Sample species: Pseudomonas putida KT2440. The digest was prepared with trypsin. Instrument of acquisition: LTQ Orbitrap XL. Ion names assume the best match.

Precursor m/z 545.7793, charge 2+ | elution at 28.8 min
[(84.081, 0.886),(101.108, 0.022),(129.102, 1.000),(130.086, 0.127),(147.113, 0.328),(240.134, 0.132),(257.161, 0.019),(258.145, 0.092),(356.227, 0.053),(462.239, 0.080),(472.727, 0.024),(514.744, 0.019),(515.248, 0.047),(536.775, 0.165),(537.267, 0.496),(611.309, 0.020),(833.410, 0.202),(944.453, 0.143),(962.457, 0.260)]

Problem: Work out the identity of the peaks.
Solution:
| m/z | ion |
|---|---|
| 147.113 | y_1+ +K |
| 462.239 | y_3+ +WE |
| 833.410 | y_6+ +NKE |
| 962.457 | y_7+ +E |
| 258.145 | b_2+ +KE |
| 944.453 | b_7+ |
| 472.727 | b_7++ |
| 129.102 | y_1-H2O+ |
| 130.086 | y_1-NH3+ |
| 240.134 | b_2-H2O+ |
| 611.309 | b_5-H2O+ |
| 101.108 | a_1+ |
| 536.775 | parent-H2O++ |
| 537.267 | parent-NH3++ |
| 84.081 | immonium K-NH3 |

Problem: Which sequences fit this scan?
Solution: KENKEWEK
Est. probability: 99%

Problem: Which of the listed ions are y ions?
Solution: y1, y3, y6 and y7.

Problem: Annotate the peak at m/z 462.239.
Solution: Peak m/z 462.239 -> y_3+: the last 3 residues (WEK), charge 1+.

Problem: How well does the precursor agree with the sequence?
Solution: Compared with the calculated m/z (545.7800), the error amounts to -1.3 ppm.